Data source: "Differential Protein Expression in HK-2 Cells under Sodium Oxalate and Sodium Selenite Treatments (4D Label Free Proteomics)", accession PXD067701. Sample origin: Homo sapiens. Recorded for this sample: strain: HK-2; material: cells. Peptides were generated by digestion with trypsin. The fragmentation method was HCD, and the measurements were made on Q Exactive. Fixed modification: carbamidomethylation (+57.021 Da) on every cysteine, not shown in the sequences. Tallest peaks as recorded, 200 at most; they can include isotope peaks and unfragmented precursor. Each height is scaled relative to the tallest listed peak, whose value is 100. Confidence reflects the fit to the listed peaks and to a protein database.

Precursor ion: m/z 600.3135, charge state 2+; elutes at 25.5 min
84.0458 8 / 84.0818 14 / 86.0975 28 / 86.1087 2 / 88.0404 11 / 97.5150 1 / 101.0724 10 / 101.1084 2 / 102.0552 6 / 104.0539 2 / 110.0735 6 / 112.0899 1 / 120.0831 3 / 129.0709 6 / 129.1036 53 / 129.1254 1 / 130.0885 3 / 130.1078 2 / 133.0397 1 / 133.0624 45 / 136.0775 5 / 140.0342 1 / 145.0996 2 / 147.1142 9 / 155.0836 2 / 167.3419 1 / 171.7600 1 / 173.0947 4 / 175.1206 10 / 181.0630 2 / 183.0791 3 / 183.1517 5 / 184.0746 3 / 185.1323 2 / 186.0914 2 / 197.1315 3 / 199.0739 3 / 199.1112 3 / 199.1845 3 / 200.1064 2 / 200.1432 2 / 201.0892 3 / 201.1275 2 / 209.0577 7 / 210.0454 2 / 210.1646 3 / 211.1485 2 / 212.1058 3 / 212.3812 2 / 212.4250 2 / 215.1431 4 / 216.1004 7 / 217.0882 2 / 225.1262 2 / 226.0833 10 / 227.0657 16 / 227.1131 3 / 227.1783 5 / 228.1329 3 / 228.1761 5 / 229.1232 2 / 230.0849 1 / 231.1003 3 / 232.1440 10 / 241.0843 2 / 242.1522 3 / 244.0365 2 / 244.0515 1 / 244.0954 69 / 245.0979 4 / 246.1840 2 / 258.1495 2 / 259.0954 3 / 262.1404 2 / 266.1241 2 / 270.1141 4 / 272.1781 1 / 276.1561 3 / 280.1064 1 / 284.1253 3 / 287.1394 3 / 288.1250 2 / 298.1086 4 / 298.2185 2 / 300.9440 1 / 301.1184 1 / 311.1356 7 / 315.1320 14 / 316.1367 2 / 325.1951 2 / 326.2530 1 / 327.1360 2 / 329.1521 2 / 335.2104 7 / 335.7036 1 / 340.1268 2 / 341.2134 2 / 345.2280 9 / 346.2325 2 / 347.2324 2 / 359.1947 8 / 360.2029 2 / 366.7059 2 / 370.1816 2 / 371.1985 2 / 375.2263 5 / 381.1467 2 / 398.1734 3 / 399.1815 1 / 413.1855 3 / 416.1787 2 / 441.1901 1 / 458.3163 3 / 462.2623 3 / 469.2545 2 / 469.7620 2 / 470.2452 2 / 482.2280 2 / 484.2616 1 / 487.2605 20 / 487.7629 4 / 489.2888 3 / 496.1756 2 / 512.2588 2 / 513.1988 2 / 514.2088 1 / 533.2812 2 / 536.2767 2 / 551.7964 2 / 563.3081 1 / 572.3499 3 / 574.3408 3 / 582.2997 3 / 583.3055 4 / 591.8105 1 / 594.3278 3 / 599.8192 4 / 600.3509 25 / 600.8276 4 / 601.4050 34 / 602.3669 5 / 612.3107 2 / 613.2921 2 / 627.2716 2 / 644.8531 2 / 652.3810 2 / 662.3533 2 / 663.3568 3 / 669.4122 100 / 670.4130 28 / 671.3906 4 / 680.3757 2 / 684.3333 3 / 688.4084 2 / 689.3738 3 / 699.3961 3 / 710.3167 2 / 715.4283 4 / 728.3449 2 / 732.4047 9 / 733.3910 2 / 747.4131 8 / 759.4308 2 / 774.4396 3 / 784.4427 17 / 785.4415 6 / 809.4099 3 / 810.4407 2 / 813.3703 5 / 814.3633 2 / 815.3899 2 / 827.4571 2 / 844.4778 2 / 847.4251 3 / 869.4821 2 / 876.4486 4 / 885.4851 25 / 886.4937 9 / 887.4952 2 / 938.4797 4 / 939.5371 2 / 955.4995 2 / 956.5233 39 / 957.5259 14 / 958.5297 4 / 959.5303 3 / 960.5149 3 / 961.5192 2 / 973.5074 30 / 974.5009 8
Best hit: DQATDPNILGR
Confidence: near certain, 99%
Not ruled out: none close
Molecular formula: C49H82N16O19 | Monoisotopic mass: 1198.5942 Da | Precursor mass error: +15.2 ppm | Cleavages seen: 9 of 10 | Protein's organism: Homo sapiens | Precursor neutral mass: 1198.612 Da | Cleavage: one end was not made by the enzyme
Fragment assignments: 84.0458 imm Q-NH3, 86.0975 imm L/I, 88.0404 a(1), 101.0724 imm Q, 145.0996 internal-AT-CO, 155.0836 internal-AT-H2O, 173.0947 internal-AT, 175.1206 y(1), 199.1845 internal-IL-CO, 200.1064 internal-QA, 212.1058 internal-PN, 216.1004 a(2), 226.0833 b(2)-H2O, 227.0657 b(2)-NH3, 227.1783 internal-IL, 232.1440 y(2), 244.0954 b(2), 245.0979 b(2) iso1, 287.1394 a(3), 298.1086 b(3)-NH3, 315.1320 b(3), 316.1367 b(3) iso1, 327.1360 internal-DPN, 335.2104 y(6)++, 345.2280 y(3), 346.2325 y(3) iso1, 398.1734 b(4)-H2O, 416.1787 b(4), 458.3163 y(4), 469.7620 y(9)-H2O++, 470.2452 y(9)-NH3++, 513.1988 b(5)-H2O, 572.3499 y(5), 652.3810 y(6)-NH3, 669.4122 y(6), 670.4130 y(6) iso1, 784.4427 y(7), 785.4415 y(7) iso1, 885.4851 y(8), 886.4937 y(8) iso1, 887.4952 y(8) iso2, 956.5233 y(9), 957.5259 y(9) iso1, 958.5297 y(9) iso2, 959.5303 y(9) iso3